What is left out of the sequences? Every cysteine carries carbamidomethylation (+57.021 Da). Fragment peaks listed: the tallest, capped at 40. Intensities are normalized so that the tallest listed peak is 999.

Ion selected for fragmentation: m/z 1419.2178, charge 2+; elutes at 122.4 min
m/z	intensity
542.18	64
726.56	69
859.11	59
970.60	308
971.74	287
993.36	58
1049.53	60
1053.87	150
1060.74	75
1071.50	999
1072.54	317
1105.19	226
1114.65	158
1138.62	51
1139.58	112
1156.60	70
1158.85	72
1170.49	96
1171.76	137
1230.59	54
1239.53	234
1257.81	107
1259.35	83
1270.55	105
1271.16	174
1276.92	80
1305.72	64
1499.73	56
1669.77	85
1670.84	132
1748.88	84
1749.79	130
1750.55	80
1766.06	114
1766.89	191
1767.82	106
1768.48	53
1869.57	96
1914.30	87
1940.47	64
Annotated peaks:
y8	970.60
a10	993.36
y9	1071.50
y9 isotope	1072.54
y21-H2O++	1105.19
y10	1170.49
y24++	1271.16
y16	1669.77
b18-H2O	1748.88
b18-NH3	1749.79
b18	1766.89
b18 isotope	1767.82
Ranked matches:
- [-17.0265]-QANVSQPDTPFGGGQTVVTPQTQIDLR 0.60
Neutral mass: 2836.421 Da

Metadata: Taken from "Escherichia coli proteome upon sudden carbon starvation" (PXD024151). The biological material was derived from Escherichia coli. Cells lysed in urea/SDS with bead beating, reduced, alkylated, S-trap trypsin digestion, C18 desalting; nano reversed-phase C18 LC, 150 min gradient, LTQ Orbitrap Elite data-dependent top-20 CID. Sample details: material: cells. Peptides were generated by digestion with trypsin. Which instrument and fragmentation? LTQ Orbitrap Elite and CID. Fragment tolerance: 0.5 m/z.